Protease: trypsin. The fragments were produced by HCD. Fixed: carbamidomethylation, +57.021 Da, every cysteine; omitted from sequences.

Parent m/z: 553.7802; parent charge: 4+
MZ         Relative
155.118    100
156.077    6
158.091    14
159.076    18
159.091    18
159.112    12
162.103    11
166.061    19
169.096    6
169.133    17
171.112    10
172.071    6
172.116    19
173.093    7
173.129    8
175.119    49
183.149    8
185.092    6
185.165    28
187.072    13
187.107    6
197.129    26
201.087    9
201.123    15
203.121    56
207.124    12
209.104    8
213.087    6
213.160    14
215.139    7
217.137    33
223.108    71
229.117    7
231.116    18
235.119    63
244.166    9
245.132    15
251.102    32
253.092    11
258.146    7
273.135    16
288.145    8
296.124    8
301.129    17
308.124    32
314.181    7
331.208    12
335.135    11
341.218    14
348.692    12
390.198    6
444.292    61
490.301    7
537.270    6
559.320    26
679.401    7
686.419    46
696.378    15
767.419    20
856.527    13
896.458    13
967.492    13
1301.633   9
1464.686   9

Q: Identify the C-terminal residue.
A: Arginine, written R.

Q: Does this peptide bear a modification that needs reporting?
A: The answer is no.

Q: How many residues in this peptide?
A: Residues: 20.

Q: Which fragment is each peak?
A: 175.119 is y1+, 331.208 is y3+, 444.292 is y4+, 559.320 is y5+, 696.378 is y6+, 348.692 is y6++, 767.419 is y7+, 896.458 is y8+, 967.492 is y9+, 1301.633 is y12+, 1464.686 is y13+, 231.116 is b2+, 158.091 is y1-NH3+, 314.181 is y3-NH3+, 203.121 is a2+, 335.135 is internal-YGN

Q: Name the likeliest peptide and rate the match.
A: VMIVAPHYGNYAEAHDIGVR [near certain, 99%]